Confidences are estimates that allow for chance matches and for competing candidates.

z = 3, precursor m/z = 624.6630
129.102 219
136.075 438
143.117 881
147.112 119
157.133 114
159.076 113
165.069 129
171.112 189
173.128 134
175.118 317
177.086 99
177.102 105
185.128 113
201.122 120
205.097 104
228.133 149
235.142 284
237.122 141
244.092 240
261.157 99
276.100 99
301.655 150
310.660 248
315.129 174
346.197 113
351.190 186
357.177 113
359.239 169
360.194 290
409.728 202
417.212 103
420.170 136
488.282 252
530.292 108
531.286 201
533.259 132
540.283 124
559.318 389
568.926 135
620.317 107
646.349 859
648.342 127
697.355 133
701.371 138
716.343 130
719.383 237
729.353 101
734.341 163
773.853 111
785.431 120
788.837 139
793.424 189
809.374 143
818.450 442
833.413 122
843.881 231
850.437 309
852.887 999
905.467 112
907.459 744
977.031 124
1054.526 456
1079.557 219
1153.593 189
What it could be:
1) (cam)-IGAPHSVVFGGFSAEALR (prob. 60%)
2) IGAPH(cam)SVVFGGFSAEALR (prob. 25%)
Positional isomers that this scan does not fully resolve.
Precursor neutral mass: 1870.967 Da
Peak annotations (first sequence):
  143.117 a1
  157.133 internal AL-CO
  159.076 internal SA
  171.112 b1
  175.118 y1
  177.102 internal FG-CO
  185.128 internal AL
  205.097 internal FG
  228.133 b2
  301.655 b6-H2O^2
  310.660 b6^2
  351.190 b7-H2O^2
  359.239 y3
  360.194 b7^2
  409.728 b8^2
  417.212 y8-NH3^2
  488.282 y4
  540.283 b11^2
  559.318 y5
  620.317 b6
  646.349 y6
  701.371 b7-H2O
  719.383 b7
  793.424 y7
  818.450 b8
  833.413 y8-NH3
  850.437 y8
  907.459 y9
  1054.526 y10
  1079.557 b11
  1153.593 y11

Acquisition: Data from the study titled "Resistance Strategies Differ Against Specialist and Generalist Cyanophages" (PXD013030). The proteins underwent trypsin digestion. Mass spectrometer: Q Exactive. Fragmentation method: HCD.